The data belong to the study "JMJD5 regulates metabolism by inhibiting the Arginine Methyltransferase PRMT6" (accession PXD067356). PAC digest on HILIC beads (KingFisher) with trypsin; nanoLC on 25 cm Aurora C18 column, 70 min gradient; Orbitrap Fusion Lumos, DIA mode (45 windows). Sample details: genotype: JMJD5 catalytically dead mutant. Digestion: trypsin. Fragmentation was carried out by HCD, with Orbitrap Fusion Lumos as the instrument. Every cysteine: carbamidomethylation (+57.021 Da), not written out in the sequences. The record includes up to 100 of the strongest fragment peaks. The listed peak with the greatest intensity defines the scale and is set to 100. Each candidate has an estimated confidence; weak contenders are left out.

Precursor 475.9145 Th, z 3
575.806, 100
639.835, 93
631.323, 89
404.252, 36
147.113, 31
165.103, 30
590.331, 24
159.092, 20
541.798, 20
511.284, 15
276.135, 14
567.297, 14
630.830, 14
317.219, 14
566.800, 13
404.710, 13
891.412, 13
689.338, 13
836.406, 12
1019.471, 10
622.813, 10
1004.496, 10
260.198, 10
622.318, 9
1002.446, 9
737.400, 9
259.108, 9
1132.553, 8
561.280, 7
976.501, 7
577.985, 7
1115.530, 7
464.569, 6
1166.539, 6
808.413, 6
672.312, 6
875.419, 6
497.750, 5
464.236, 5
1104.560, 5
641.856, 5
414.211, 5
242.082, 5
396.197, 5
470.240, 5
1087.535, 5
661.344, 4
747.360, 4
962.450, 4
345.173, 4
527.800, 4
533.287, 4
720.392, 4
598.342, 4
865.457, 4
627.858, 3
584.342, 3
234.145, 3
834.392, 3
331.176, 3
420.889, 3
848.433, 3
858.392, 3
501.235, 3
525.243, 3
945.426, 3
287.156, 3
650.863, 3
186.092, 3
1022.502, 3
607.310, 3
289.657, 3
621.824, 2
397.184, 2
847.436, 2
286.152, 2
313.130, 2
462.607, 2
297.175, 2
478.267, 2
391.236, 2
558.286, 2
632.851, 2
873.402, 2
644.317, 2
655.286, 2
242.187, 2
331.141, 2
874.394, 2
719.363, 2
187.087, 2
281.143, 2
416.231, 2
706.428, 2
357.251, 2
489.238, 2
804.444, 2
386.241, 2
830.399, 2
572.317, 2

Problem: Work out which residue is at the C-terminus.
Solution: The residue is lysine (K).

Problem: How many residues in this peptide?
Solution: 11 residues long.

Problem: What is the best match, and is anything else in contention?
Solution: FQERQFWSGLK
Estimated confidence: 0.99
Other candidates: nothing close

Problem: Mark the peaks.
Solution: 147.11 (y1), 260.20 (y2), 317.22 (y3), 404.25 (y4), 590.33 (y5), 737.40 (y6), 865.46 (y7), 511.28 (y8++), 575.81 (y9++), 639.84 (y10++), 276.14 (b2), 561.28 (b4), 281.14 (b4++), 689.34 (b5), 345.17 (b5++), 836.41 (b6), 1166.54 (b9), 242.19 (y2-H2O), 386.24 (y4-H2O), 572.32 (y5-H2O), 287.16 (y5-NH3++), 848.43 (y7-NH3), 566.80 (y9-H2O++), 567.30 (y9-NH3++), 630.83 (y10-H2O++), 631.32 (y10-NH3++), 259.11 (b2-NH3), 672.31 (b5-NH3), 533.29 (a4), 661.34 (a5), 808.41 (a6), 470.24 (precursor-NH3+++), 286.15 (internal ER), 313.13 (internal WSG-H2O), 331.14 (internal WSG), 396.20 (internal QER-H2O), 414.21 (internal QER), 159.09 (imm. W)

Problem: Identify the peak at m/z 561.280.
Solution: The peak at m/z 561.280 is b4: the first 4 residues (FQER), charge 1+.